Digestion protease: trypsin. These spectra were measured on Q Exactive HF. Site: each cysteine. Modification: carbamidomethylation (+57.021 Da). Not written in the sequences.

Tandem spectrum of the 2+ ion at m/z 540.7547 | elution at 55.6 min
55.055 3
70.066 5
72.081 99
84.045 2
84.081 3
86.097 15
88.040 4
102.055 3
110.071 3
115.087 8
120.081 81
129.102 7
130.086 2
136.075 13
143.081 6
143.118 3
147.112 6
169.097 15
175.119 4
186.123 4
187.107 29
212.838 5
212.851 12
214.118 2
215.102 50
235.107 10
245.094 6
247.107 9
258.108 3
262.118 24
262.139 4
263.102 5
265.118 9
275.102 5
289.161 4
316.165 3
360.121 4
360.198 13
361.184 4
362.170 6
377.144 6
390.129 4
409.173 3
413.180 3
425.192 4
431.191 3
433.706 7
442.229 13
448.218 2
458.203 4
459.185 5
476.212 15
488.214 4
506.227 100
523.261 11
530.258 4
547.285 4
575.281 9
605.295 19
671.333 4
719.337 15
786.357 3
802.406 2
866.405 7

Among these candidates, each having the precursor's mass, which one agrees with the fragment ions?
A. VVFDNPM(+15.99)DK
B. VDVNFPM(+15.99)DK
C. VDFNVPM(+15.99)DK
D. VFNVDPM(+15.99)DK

Option C. Looking at matched b and y ions, we get 5 for A, 8 for B, 12 for C and 6 for D.

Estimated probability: 99%
Matched peaks:
- imm P, 70.07
- imm V, 72.08
- imm K-17, 84.08
- imm D, 88.04
- imm F, 120.08
- y1-18, 129.10
- y1-17, 130.09
- y1, 147.11
- internal NV-28, 186.12
- a2, 187.11
- internal NV, 214.12
- b2, 215.10
- internal DF-28, 235.11
- internal PM(+15.99), 245.09
- internal FN, 262.12
- y2, 262.14
- internal DF, 263.10
- internal PM(+15.99)D, 360.12
- internal FNV, 361.18
- b3, 362.17
- internal DFN, 377.14
- y3, 409.17
- y7-17^2, 425.19
- y7^2, 433.71
- y4-64, 442.23
- a4, 448.22
- b4-18, 458.20
- b4-17, 459.19
- b4, 476.21
- y4-18, 488.21
- y4, 506.23
- a5, 547.29
- b5, 575.28
- y5, 605.30
- y6, 719.34
- y7-64, 802.41
- y7, 866.41